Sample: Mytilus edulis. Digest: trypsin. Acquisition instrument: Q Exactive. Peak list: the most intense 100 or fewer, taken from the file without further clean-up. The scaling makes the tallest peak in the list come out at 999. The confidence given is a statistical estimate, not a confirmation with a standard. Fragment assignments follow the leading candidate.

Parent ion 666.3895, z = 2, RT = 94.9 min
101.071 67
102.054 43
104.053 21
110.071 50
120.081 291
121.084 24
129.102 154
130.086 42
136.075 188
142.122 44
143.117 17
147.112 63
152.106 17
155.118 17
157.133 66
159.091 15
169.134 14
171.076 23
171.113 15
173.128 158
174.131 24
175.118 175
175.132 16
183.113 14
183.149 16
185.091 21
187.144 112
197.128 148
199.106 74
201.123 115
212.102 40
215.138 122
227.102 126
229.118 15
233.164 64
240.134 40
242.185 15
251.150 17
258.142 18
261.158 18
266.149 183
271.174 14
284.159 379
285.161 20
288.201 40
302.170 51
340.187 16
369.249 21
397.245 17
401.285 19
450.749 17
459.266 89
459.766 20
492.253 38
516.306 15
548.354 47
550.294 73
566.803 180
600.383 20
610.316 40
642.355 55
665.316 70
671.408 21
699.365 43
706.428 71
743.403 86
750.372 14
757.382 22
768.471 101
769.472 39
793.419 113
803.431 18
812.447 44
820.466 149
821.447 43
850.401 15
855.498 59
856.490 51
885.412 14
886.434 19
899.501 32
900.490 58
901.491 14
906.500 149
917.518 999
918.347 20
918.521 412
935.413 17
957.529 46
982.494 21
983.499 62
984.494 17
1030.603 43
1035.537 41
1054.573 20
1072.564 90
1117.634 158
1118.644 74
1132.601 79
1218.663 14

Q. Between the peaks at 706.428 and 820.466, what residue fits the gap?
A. The step is 114.038; asparagine (N) has residue mass 114.043 and matches it.

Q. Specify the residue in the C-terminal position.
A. The residue is arginine (R).

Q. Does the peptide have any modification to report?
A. No, there is none to report.

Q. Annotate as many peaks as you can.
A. imm F (120.08), imm F 13C (121.08), internal-SL-CO (173.13), internal-SL-CO 13C (174.13), y1+ (175.12), internal-SL-H2O (183.11), a2+ (187.14), b2-H2O+ (197.13), internal-SL (201.12), internal-PN (212.10), b2+ (215.14), internal-FL-CO (233.16), internal-FL (261.16), y2-NH3+ (271.17), b3-H2O+ (284.16), b3-H2O+ 13C (285.16), y2+ (288.20), b3+ (302.17), b4-H2O+ (397.25), y3+ (401.29), y8-NH3++ (450.75), y8++ (459.27), y8++ 13C (459.77), y4+ (548.35), y6+ (706.43), y7-NH3+ (803.43), y7+ (820.47), y8-H2O+ (899.50), y8-NH3+ (900.49), y8-NH3+ 13C (901.49), y8+ (917.52), y8+ 13C (918.52), y9+ (1030.60), y10+ (1117.63), y10+ 13C (1118.64)

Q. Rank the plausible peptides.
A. LTSLPNGTFLIR
Match probability: 99%

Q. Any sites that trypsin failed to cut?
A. Missed sites: 0.

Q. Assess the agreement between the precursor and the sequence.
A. The m/z should be 666.3877 in theory, so the error is +2.7 ppm.

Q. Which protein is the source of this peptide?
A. VAV (MEDL_67046, A0A8S3VDH0), residues 739 to 750; it is shared, with other genes numbering 1.